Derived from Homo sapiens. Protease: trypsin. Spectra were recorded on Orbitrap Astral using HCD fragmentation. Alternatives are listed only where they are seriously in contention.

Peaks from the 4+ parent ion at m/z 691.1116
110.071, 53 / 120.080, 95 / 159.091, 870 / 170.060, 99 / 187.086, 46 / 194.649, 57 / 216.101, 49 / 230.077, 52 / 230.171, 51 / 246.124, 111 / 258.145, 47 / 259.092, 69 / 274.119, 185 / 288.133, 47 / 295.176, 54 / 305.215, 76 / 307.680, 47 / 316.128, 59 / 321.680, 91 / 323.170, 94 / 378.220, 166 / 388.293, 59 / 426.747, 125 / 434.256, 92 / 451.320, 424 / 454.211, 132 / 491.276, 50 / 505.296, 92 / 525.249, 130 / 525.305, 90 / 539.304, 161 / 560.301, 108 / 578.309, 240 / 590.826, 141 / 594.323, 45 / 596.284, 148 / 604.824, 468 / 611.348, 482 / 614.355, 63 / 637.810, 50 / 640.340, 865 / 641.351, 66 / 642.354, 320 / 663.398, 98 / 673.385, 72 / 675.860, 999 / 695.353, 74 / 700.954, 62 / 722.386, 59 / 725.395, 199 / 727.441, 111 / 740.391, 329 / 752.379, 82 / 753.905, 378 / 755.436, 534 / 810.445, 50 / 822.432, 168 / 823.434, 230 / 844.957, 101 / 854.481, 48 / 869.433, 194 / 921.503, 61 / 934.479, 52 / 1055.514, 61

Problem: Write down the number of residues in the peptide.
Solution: 20 residues in total.

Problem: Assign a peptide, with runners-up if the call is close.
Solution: [TMTpro]-EAHLPPGAMAAVGLSWEEC[Carbamidomethyl]K[TMTpro] - very strong, 99%

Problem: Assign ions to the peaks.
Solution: 675.86 -> b11++ | 159.09 -> W immonium | 640.34 -> b10++ | 755.44 -> b4 | 611.35 -> y2 | 604.82 -> b9++ | 451.32 -> y1 | 753.91 -> b13++ | 740.39 -> y3 | 642.35 -> b3 | 725.40 -> b12++ | 869.43 -> y4 | 274.12 -> internal-SW | 378.22 -> b4++ | 539.30 -> b8++ | 454.21 -> internal-PPGAM | 525.25 -> internal-PPGAMA | 426.75 -> b5++ | 727.44 -> a4 | 246.12 -> internal-SW-CO | 844.96 -> b15-H2O++ | 323.17 -> internal-PPGA | 505.30 -> b2 | 434.26 -> b1 | 321.68 -> b3++ | 305.22 -> intact tag | 259.09 -> internal-EE | 614.36 -> a3 | 1055.51 -> y5 | 316.13 -> internal-WE | 722.39 -> y3-H2O | 110.07 -> H immonium | 810.45 -> b14++ | 258.15 -> internal-GLS | 288.13 -> internal-WE-CO | 594.32 -> y2-NH3

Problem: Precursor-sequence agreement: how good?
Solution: With a calculated m/z of 691.1129, the error comes to -1.9 ppm.